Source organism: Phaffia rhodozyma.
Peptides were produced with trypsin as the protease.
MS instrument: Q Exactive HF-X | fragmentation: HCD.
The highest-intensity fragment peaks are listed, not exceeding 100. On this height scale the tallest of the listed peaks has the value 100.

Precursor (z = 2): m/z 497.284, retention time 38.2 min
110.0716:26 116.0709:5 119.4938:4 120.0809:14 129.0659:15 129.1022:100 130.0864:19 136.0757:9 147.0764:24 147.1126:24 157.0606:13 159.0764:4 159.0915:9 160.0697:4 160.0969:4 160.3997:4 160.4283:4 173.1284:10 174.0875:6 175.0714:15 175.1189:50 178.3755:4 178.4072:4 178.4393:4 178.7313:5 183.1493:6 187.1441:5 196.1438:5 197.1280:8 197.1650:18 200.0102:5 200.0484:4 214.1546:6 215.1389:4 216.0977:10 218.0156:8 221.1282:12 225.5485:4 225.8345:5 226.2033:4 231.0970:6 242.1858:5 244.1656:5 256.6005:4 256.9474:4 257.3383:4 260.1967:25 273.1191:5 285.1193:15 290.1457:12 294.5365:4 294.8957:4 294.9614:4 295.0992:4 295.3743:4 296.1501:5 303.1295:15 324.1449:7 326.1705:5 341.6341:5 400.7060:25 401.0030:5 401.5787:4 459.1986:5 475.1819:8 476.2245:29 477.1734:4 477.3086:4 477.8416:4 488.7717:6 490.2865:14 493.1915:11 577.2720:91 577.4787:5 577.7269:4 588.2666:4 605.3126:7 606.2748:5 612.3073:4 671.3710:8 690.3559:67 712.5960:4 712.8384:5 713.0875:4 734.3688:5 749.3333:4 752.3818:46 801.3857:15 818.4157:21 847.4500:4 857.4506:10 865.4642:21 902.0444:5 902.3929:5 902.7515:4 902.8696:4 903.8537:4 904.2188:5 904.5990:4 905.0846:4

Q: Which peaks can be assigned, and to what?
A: 147.1126 -> y1 +K; 260.1967 -> y2 +I; 490.2865 -> y4 +TE; 605.3126 -> y5 +D; 752.3818 -> y6 +F; 865.4642 -> y7 +I; 242.1858 -> b2 +KI; 734.3688 -> b6; 847.4500 -> b7 +I; 129.1022 -> y1-H2O; 130.0864 -> y1-NH3; 488.7717 -> parent-NH3^2; 120.0809 -> imm. F

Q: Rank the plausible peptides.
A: KIFDTEIK, 0.99
Likely also present: SSQITWDR/2 at m/z 496.74, with 175.0714 -> b2; 175.1189 -> y1; 290.1457 -> y2; 303.1295 -> b3; 476.2245 -> y3; 577.2720 -> y4; 690.3559 -> y5; 818.4157 -> y6